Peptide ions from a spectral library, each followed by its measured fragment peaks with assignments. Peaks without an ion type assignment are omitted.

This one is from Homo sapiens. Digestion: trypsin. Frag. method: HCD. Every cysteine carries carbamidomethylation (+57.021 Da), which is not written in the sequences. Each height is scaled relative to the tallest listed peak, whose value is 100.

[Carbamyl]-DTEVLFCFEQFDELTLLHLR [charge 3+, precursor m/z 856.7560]
101.072 10 imm(Q)
102.055 15 imm(E)
120.081 74 imm(F)
175.119 20 y(1)
231.098 18 int TE
242.077 32 b(2)-H2O
260.088 29 b(2)
280.112 16 int FC-CO
288.203 16 y(2)
308.106 30 int FC
371.120 71 b(3)-H2O
389.131 100 b(3)
421.191 11 int LFC
425.263 36 y(3)
437.149 12 int CFE
488.199 56 b(4)
538.347 26 y(4)
601.285 11 b(5)
651.431 15 y(5)
752.479 27 y(6)
830.939 10 y(13)++
865.563 16 y(7)
910.956 20 y(14)++
984.490 28 y(15)++
994.608 16 y(8)
1041.030 18 y(16)++
1109.633 32 y(9)
1256.703 35 y(10)
1384.764 21 y(11)
1513.802 14 y(12)
1514.807 14 y(12) isotope
1660.876 11 y(13)
How sure: 99%

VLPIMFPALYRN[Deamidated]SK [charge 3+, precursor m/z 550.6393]
120.081 100 imm(F)
129.102 50 y(1)-H2O
130.086 25 y(1)-NH3
136.075 71 imm(Y)
147.112 38 y(1)
183.149 76 int LP-CO
185.164 53 a(2)
211.144 55 int LP
213.159 17 b(2)
217.135 17 int IM-CO
234.145 24 y(2)
245.130 13 int IM
342.184 27 int PIM
475.256 55 y(8)++
716.369 24 int PALYRN[Deamidated]
781.415 15 y(6)
949.506 61 y(8)
1096.576 18 y(9)
1227.613 17 y(10)
How sure: 99%